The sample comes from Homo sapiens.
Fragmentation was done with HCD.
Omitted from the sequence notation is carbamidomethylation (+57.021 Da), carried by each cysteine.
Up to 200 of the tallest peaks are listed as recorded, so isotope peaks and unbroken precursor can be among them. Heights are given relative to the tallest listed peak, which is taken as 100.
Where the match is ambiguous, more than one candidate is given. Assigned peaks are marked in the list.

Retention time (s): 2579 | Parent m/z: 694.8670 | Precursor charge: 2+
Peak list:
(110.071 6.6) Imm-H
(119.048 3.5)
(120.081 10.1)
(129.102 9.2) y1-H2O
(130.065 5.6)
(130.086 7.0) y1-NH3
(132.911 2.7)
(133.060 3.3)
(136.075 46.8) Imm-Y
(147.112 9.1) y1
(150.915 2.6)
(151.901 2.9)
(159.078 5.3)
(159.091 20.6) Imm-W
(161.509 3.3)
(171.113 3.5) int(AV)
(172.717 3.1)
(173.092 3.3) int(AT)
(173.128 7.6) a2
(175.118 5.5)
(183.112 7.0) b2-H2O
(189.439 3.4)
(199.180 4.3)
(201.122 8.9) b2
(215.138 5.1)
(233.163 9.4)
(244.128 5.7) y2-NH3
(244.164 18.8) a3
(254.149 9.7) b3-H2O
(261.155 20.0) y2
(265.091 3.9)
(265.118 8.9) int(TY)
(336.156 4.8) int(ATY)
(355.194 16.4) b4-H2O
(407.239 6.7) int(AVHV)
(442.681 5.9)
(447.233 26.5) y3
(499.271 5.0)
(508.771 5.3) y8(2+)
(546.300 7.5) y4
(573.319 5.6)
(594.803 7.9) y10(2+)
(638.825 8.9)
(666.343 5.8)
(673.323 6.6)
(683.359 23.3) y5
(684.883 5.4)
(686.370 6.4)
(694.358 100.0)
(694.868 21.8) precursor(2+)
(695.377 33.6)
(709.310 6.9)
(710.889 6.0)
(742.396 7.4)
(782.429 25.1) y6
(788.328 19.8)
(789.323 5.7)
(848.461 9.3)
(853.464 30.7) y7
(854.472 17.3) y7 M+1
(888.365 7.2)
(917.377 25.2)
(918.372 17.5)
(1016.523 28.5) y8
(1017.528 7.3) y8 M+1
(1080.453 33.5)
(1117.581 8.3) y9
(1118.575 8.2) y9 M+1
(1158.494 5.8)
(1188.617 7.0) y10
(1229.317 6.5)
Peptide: LSATYAVHVWNK (99%)
Elemental formula: C65H97N17O17 | Theoretical neutral mass: 1387.7248 Da | Bonds covered: 10 of 11 | Protein's organism: Homo sapiens | Neutral mass: 1387.719 Da